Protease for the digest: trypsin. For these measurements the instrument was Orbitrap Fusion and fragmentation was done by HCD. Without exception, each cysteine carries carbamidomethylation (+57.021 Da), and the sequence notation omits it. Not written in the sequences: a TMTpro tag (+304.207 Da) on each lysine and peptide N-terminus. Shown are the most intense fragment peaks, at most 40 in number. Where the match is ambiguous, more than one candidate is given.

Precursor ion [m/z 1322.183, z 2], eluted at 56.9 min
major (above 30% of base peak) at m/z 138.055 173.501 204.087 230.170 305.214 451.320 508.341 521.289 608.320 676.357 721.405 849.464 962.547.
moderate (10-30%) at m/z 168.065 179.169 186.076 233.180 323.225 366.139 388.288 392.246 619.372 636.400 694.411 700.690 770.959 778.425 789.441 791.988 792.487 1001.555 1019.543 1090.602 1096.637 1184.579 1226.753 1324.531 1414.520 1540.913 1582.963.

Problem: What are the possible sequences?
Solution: SESIGALQIEQSEESDQGK
Match confidence: 99%

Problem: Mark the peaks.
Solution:
* 451.320 = y1
* 521.289 = b2
* 508.341 = y2
* 849.464 = b6
* 305.214 = whole tag
* 962.547 = b7
* 608.320 = b3
* 721.405 = b4
* 1090.602 = b8
* 392.246 = b1
* 619.372 = y3-NH3
* 778.425 = b5
* 636.400 = y3

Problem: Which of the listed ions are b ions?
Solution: b1, b2, b3, b4, b5, b6, b7 and b8.

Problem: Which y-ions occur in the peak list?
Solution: y1, y2 and y3.

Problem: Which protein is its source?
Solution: protein-tyrosine-phosphatase (Ptprd, A0ABK0L429), residues 187 to 205.

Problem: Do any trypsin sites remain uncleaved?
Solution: There are none.